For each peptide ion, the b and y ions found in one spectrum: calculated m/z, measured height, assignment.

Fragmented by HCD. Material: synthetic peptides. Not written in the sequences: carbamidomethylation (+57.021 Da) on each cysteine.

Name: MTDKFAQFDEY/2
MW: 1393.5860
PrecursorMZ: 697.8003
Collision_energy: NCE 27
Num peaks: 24
182.081 999 y1
233.095 424 b2
311.124 284 y2
348.122 136 b3
411.694 114 b7²⁺
426.151 185 y3
476.217 233 b4
485.229 63 b8²⁺
542.742 648 b9²⁺
573.219 256 y4
607.263 276 b10²⁺
623.286 369 b5
632.280 23 y10²⁺
694.323 587 b6
701.278 158 y5
772.315 56 y6
822.381 868 b7
919.383 57 y7
969.450 461 b8
1047.478 74 y8
1084.477 771 b9
1162.505 325 y9
1213.519 481 b10
1263.553 237 y10

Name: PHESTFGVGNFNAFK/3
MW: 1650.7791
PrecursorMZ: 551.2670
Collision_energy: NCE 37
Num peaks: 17
147.113 384 y1
183.113 27 y3²⁺
235.119 679 b2
240.134 32 y4²⁺
294.181 431 y2
364.162 280 b3
365.218 248 y3
451.194 65 b4
479.261 304 y4
552.241 248 b5
626.330 300 y5
699.310 54 b6
740.373 179 y6
756.331 706 b7
797.394 999 y7
896.462 74 y8
953.484 173 y9

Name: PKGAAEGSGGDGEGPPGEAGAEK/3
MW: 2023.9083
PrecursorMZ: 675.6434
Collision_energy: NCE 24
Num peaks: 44
147.113 27 y1
226.155 28 b2
276.155 36 y2
347.193 14 y3
379.688 49 y8²⁺
404.214 55 y4
425.251 20 b5
428.214 999 y9²⁺
456.725 559 y10²⁺
464.212 117 b11²⁺
475.251 92 y5
492.723 68 b12²⁺
521.246 47 y11²⁺
549.757 65 y12²⁺
554.293 47 b6
557.244 523 b13²⁺
585.755 428 b14²⁺
604.294 25 y6
611.315 21 b7
634.281 193 b15²⁺
635.781 26 y14²⁺
661.315 81 y7
664.292 65 y15²⁺
682.807 15 b16²⁺
698.347 35 b8
707.808 12 y16²⁺
711.318 13 b17²⁺
736.318 35 y17²⁺
755.368 17 b9
758.368 478 y8
775.840 66 b18²⁺
800.840 17 y18²⁺
811.358 27 b19²⁺
812.390 32 b10
855.421 329 y9
875.387 19 b21²⁺
912.442 340 y10
927.417 60 b11
939.909 37 b22²⁺
984.438 42 b12
1041.485 25 y11
1098.506 43 y12
1113.481 240 b13
1170.502 240 b14

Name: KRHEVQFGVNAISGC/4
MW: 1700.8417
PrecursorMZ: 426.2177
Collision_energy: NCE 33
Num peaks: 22
179.048 999 y1
236.070 350 y2
285.203 26 b2
323.102 245 y3
325.690 58 b5²⁺
328.179 18 b8³⁺
389.720 240 b6²⁺
399.216 16 b10³⁺
422.262 62 b3
422.895 24 b11³⁺
436.186 45 y4
463.254 165 b7²⁺
491.764 765 b8²⁺
541.299 338 b9²⁺
551.305 74 b4
598.320 411 b10²⁺
633.839 334 b11²⁺
650.373 84 b5
778.432 99 b6
925.500 31 b7
982.522 83 b8
1081.590 14 b9

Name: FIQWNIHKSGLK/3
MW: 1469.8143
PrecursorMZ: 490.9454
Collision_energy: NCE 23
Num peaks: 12
147.113 31 y1
260.197 33 y2
261.160 160 b2
335.206 13 y6²⁺
389.218 42 b3
448.769 44 y8²⁺
532.345 18 y5
541.809 241 y9²⁺
605.838 999 y10²⁺
662.380 238 y11²⁺
669.404 51 y6
896.531 13 y8

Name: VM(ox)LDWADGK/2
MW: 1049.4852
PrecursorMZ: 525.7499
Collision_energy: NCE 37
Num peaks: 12
147.113 158 y1
204.134 999 y2
247.111 606 b2
319.161 661 y3
360.195 35 b3
390.198 502 y4
475.222 38 b4
476.216 27 y8²⁺
576.278 671 y5
691.305 523 y6
804.389 678 y7
951.424 142 y8

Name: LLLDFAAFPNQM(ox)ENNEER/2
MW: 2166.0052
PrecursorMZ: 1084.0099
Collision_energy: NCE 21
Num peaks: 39
175.119 33 y1
227.175 34 b2
304.162 31 y2
340.259 13 b3
433.204 23 y3
455.286 46 b4
547.247 24 y4
602.355 64 b5
638.765 24 y10²⁺
661.290 31 y5
673.392 147 b6
712.299 32 y11²⁺
744.429 301 b7
747.818 8 y12²⁺
783.336 13 y13²⁺
790.333 29 y6
856.870 52 y14²⁺
891.497 464 b8
914.384 32 y15²⁺
937.368 38 y7
970.926 44 y16²⁺
988.550 12 b9
1027.468 4 y17²⁺
1065.427 25 y8
1179.469 23 y9
1230.652 17 b11
1276.522 999 y10
1377.687 8 b12
1423.591 276 y11
1494.628 155 y12
1506.730 8 b13
1565.665 62 y13
1620.773 6 b14
1712.733 14 y14
1734.816 4 b15
1827.760 9 y15
1863.858 5 b16
1940.844 2 y16
1992.901 5 b17

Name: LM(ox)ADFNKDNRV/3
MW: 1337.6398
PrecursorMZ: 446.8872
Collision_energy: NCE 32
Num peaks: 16
118.086 115 y1
261.127 180 b2
274.187 61 y2
316.180 91 y5²⁺
373.201 127 y6²⁺
388.230 999 y3
446.735 263 y7²⁺
503.257 735 y4
504.249 296 y8²⁺
539.767 399 y9²⁺
613.285 221 y10²⁺
631.352 340 y5
745.395 330 y6
892.464 184 y7
1007.490 115 y8
1078.528 43 y9

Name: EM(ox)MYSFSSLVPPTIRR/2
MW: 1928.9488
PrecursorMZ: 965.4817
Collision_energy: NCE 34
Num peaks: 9
175.119 573 y1
408.126 164 b3
563.341 162 y10²⁺
636.875 143 y11²⁺
739.457 864 y6
838.526 158 y7
900.960 999 y15²⁺
1125.674 147 y10
1272.742 171 y11

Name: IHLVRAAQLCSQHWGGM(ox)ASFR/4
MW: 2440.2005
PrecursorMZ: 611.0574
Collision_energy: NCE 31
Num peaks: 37
175.119 194 y1
251.150 883 b2
322.187 27 y2
364.234 154 b3
381.243 27 b7²⁺
409.219 42 y3
445.272 109 b8²⁺
464.211 108 y8²⁺
480.257 101 y4
501.814 45 b9²⁺
505.605 68 b13³⁺
532.740 189 y9²⁺
567.632 39 b14³⁺
581.829 54 b10²⁺
586.639 47 b15³⁺
605.646 92 b16³⁺
625.345 70 b11²⁺
627.292 36 y5
640.285 32 y11²⁺
660.309 66 y17³⁺
678.337 217 b18³⁺
684.313 87 y6
689.375 103 b12²⁺
693.332 234 y18³⁺
707.347 28 b19³⁺
720.301 54 y12²⁺
731.026 999 y19³⁺
741.335 607 y7
756.370 38 b20³⁺
757.904 75 b13²⁺
776.713 135 y20³⁺
879.454 40 b15²⁺
889.537 67 b8
927.414 307 y8
981.483 29 b17²⁺
1064.473 53 y9
1377.742 65 b12

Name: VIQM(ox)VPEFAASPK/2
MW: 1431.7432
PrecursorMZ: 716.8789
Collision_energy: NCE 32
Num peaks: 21
147.113 19 y1
213.160 126 b2
244.166 174 y2
331.198 140 y3
341.218 226 b3
402.235 52 y4
423.721 180 y8²⁺
473.272 84 y5
488.254 257 b4
546.773 3 y10²⁺
587.322 46 b5
610.803 36 y11²⁺
620.340 107 y6
667.345 5 y12²⁺
749.383 38 y7
846.436 999 y8
945.504 207 y9
1092.539 129 y10
1189.592 2 b11
1220.598 51 y11
1333.682 2 y12

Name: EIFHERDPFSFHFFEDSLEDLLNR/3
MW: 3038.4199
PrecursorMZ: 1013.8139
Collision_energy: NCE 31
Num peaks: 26
175.119 173 y1
289.162 95 y2
402.246 101 y3
515.330 548 y4
629.796 156 b10²⁺
630.357 79 y5
749.365 102 y12²⁺
759.400 257 y6
771.860 891 b12²⁺
817.894 323 y13²⁺
845.394 596 b13²⁺
872.484 95 y7
918.928 252 b14²⁺
927.432 741 b7
959.516 478 y8
983.450 211 b15²⁺
1008.479 878 y16²⁺
1040.963 166 b16²⁺
1057.005 416 y17²⁺
1074.543 284 y9
1203.585 489 y10
1258.585 109 b10
1263.056 175 b20²⁺
1350.654 999 y11
1405.654 543 b11
1497.722 629 y12